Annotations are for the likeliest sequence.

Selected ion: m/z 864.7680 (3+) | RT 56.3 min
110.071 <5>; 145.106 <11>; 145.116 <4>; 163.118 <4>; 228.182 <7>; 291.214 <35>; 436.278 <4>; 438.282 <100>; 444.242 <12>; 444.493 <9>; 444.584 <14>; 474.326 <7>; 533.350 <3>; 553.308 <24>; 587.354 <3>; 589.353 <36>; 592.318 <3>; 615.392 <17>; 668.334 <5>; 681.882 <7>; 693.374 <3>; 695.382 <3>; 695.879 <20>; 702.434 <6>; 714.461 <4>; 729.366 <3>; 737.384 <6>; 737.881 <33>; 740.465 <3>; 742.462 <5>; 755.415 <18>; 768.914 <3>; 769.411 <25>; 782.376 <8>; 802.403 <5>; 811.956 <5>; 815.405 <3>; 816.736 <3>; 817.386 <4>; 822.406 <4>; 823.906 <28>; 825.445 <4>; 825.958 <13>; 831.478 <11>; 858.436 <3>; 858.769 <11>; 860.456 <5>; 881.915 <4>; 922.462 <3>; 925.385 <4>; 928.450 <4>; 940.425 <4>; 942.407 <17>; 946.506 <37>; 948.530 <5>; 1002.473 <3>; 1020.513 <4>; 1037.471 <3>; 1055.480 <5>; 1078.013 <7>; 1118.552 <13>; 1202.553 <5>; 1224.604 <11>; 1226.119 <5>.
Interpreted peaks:
291.214: y1 +K(+144.10)
438.282: y2 +F
553.308: y3 +D
668.334: y4 +D
782.376: y5 +N
942.407: y6 +C(+57.02)
1202.553: y8 +FI
737.881: y9++ +K(+144.10)
823.906: y11++ +GD
1002.473: y14++ +IED
474.326: b2 +(+144.10)-GK(+144.10)
589.353: b3 +D
702.434: b4 +I
831.478: b5 +E
946.506: b6 +D
1118.552: b8 +GD
695.879: b9++ +K(+144.10)
769.411: b10++ +F
825.958: b11++ +I
1078.013: b15++
925.385: y6-NH3
1037.471: y7-H2O
729.366: y9-NH3++
858.769: precursor-H2O+++
592.318: int(GDK(+144.10)F)
Best hit: (+144.10)-GK(+144.10)DIEDGDK(+144.10)FIC(+57.02)NDDFK(+144.10)
Est. probability: 99%
Also possible: none in contention
Calculated mass: 2591.3025 Da
Precursor error: -7.8 ppm
Matched intensity: 67%
Backbone bonds with an ion: 14 of 16
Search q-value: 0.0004
Protein match: Cullin-4B (CUL4B, Q13620)
Taxon: Homo sapiens
Neutral mass: 2591.282 Da
Residues whose order the peaks leave open: G1-K2, G7-D8

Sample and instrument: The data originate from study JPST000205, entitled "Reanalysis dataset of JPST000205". Sample from Homo sapiens. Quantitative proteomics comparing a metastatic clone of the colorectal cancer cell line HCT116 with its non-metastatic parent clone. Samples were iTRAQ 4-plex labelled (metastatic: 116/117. iTRAQ 4-plex labelled peptides from HCT116 clones, SCX fractionation, reversed-phase LC-MS/MS on LTQ Orbitrap Velos with HCD (and CID) fragmentation. Recorded for this sample: strain: HCT116; material: cells; health: colorectal cancer; itraq mix: metastatic clone (116, 117) vs non-metastatic parent clone (114, 115). Digested with trypsin. MS used: LTQ Orbitrap Velos.